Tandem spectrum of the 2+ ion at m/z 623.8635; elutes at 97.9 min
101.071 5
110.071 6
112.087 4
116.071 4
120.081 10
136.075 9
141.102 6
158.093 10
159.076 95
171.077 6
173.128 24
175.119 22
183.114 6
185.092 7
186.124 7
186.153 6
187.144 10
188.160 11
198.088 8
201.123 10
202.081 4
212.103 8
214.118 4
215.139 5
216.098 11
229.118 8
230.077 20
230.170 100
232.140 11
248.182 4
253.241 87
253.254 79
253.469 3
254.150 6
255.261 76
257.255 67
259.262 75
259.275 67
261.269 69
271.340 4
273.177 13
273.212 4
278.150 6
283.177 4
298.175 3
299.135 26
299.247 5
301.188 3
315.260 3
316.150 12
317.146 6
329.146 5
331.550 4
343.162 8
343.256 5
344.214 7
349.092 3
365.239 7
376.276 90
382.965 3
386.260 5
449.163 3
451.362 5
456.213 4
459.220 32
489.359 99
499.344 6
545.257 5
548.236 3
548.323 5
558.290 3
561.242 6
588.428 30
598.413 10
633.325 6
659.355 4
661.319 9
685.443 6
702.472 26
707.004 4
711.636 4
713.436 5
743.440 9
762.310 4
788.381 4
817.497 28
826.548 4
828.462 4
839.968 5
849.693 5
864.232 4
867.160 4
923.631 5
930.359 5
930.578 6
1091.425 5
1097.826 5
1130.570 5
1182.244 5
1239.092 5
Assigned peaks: 159.08 = b2, 198.09 = GAS-H2O internal, 212.10 = b3-H2O, 216.10 = GAS internal, 230.17 = intact tag, 299.14 = b4-H2O, 316.15 = SLD internal, 317.15 = b4, 329.15 = DNV internal, 343.16 = LDN internal, 376.28 = y1, 489.36 = y2, 545.26 = b6, 588.43 = y3, 685.44 = y4-NH3, 702.47 = y4, 817.50 = y5, 930.58 = y6
Interpretation: TGASLDNVLK[+229.1629] [confident, 99%]
Calculated monoisotopic mass: 1245.7132 Da; Mass error: -0.6 ppm; Explained intensity: 36%; Bonds covered: 7 of 9; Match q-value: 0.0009; From protein: Chloride channel CLIC-like protein 1 (MGAL_10B042847, A0A8B6F3W1); Species: Mytilus galloprovincialis; Order not fixed by the main ion series: T1-G2, A3-S4

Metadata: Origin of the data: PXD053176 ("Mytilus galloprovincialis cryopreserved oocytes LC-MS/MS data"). Source species: Mytilus galloprovincialis. Recorded for this sample: material: oocytes; multiplexed conditions: seawater control, DMSO 1.5 M, ethylene glycol 1.5 M, each cryoprotectant with flash freezing or monitored slow freezing; fraction: 3. The peptides come from proteins digested with trypsin. The spectra were recorded on LTQ Orbitrap Elite.